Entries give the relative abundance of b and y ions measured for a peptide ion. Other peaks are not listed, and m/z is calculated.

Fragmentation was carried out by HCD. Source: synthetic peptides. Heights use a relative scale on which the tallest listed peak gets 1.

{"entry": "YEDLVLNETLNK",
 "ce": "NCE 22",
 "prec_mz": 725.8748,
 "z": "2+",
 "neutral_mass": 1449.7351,
 "peaks": [[147.113, 0.06, "y1"], [261.156, 0.14, "y2"], [293.113, 0.42, "b2"], [374.240, 0.08, "y3"], [408.140, 0.41, "b3"], [475.287, 0.12, "y4"], [521.224, 0.32, "b4"], [579.822, 0.02, "y10^2+"], [604.330, 0.09, "y5"], [620.293, 0.38, "b5"], [644.343, 0.02, "y11^2+"], [718.373, 0.44, "y6"], [733.377, 0.15, "b6"], [831.457, 1.00, "y7"], [847.420, 0.02, "b7"], [930.525, 0.49, "y8"], [976.462, 0.04, "b8"], [1043.609, 0.11, "y9"], [1077.510, 0.03, "b9"], [1158.636, 0.46, "y10"], [1190.594, 0.02, "b10"], [1287.679, 0.04, "y11"], [1304.637, 0.03, "b11"]]}

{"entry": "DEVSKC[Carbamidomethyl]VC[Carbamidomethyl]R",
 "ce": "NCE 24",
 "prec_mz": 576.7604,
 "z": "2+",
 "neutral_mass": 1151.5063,
 "peaks": [[175.119, 0.13, "y1"], [245.077, 0.67, "b2"], [335.150, 0.10, "y2"], [344.145, 0.27, "b3"], [361.675, 0.06, "y5^2+"], [405.191, 0.40, "y6^2+"], [431.177, 0.19, "b4"], [434.218, 0.09, "y3"], [454.726, 1.00, "y7^2+"], [519.247, 0.73, "y8^2+"], [594.249, 0.65, "y4"], [719.303, 0.04, "b6"], [722.344, 0.25, "y5"], [809.376, 0.78, "y6"], [818.371, 0.05, "b7"], [908.444, 0.18, "y7"], [978.402, 0.05, "b8"]]}

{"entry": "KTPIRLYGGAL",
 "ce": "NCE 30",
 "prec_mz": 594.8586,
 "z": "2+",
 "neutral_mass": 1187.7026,
 "peaks": [[132.102, 0.09, "y1"], [203.139, 0.04, "y2"], [230.150, 0.22, "b2"], [317.182, 0.02, "y4"], [480.287, 0.20, "y9^2+"], [493.793, 0.02, "b9^2+"], [529.311, 0.07, "b10^2+"], [530.811, 0.02, "y10^2+"], [749.430, 0.03, "y7"], [862.515, 0.02, "y8"], [872.535, 0.02, "b7"], [929.557, 0.01, "b8"], [959.567, 1.00, "y9"], [986.578, 0.02, "b9"], [1057.615, 0.03, "b10"], [1060.615, 0.18, "y10"]]}

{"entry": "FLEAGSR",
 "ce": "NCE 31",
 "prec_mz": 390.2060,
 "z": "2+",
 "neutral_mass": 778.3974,
 "peaks": [[175.119, 0.11, "y1"], [261.160, 0.12, "b2"], [262.151, 0.02, "y2"], [319.172, 0.11, "y3"], [390.202, 0.54, "b3"], [519.252, 1.00, "y5"], [632.336, 0.25, "y6"]]}

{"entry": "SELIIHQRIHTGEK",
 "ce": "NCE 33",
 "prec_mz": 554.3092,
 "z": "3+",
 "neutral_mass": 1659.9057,
 "peaks": [[147.113, 0.21, "y1"], [217.082, 0.80, "b2"], [276.155, 0.02, "y2"], [330.166, 0.37, "b3"], [333.177, 0.08, "y3"], [420.738, 0.02, "y7^2+"], [434.225, 0.13, "y4"], [443.250, 0.06, "b4"], [484.767, 0.12, "y8^2+"], [553.297, 0.60, "y9^2+"], [571.283, 0.07, "y5"], [609.839, 0.87, "y10^2+"], [614.352, 0.02, "b10^2+"], [666.381, 0.79, "y11^2+"], [684.367, 0.03, "y6"], [693.393, 0.02, "b6"], [722.923, 1.00, "y12^2+"], [757.907, 0.05, "b13^2+"], [787.444, 0.08, "y13^2+"], [840.469, 0.04, "y7"], [968.527, 0.09, "y8"], [1105.586, 0.05, "y9"], [1218.670, 0.01, "y10"]]}

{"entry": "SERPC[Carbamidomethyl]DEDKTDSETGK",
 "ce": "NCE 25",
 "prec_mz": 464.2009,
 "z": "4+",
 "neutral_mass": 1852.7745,
 "peaks": [[147.113, 0.02, "y1"], [187.095, 0.07, "b3^2+"], [204.134, 0.04, "y2"], [217.082, 0.16, "b2"], [305.182, 0.13, "y3"], [315.637, 0.04, "b5^2+"], [318.645, 0.01, "y6^2+"], [369.169, 0.02, "y7^2+"], [373.150, 0.06, "b6^2+"], [373.183, 0.12, "b3"], [433.217, 0.05, "y8^2+"], [434.225, 0.03, "y4"], [437.672, 0.02, "b7^2+"], [445.182, 0.02, "b11^3+"], [490.730, 0.13, "y9^2+"], [494.540, 0.15, "y13^3+"], [521.257, 0.09, "y5"], [546.574, 1.00, "y14^3+"], [555.251, 0.11, "y10^2+"], [559.233, 0.03, "b9^2+"], [589.588, 0.54, "y15^3+"], [612.765, 0.19, "y11^2+"], [630.266, 0.03, "b5"], [636.284, 0.06, "y6"], [667.270, 0.05, "b11^2+"], [692.780, 0.05, "y12^2+"], [710.786, 0.04, "b12^2+"], [737.331, 0.08, "y7"], [741.307, 0.08, "y13^2+"], [745.293, 0.03, "b6"], [775.307, 0.03, "b13^2+"], [989.363, 0.02, "b8"]]}

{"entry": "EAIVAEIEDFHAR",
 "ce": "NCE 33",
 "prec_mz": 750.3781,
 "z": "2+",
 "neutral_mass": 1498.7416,
 "peaks": [[175.119, 0.09, "y1"], [201.087, 0.78, "b2"], [246.156, 0.08, "y2"], [314.171, 0.51, "b3"], [383.215, 0.09, "y3"], [413.239, 0.11, "b4"], [444.222, 0.03, "y7^2+"], [484.277, 0.04, "b5"], [508.743, 0.02, "y8^2+"], [530.283, 0.38, "y4"], [544.262, 0.06, "y9^2+"], [593.796, 0.05, "y10^2+"], [613.319, 0.05, "b6"], [645.310, 0.18, "y5"], [774.353, 0.36, "y6"], [887.437, 0.42, "y7"], [1016.480, 0.49, "y8"], [1087.517, 1.00, "y9"], [1186.585, 0.49, "y10"], [1299.669, 0.05, "y11"]]}

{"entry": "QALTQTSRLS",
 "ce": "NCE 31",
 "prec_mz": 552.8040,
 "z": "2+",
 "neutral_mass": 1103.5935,
 "peaks": [[106.050, 0.06, "y1"], [200.103, 0.41, "b2"], [219.134, 0.05, "y2"], [313.187, 0.34, "b3"], [346.190, 0.06, "y6^2+"], [375.235, 0.08, "y3"], [396.714, 0.12, "y7^2+"], [414.235, 0.06, "b4"], [443.741, 0.03, "b8^2+"], [453.256, 0.03, "y8^2+"], [462.267, 0.30, "y4"], [542.293, 0.02, "b5"], [563.315, 0.98, "y5"], [643.341, 0.02, "b6"], [691.373, 0.70, "y6"], [792.421, 1.00, "y7"], [905.505, 0.76, "y8"], [976.542, 0.14, "y9"]]}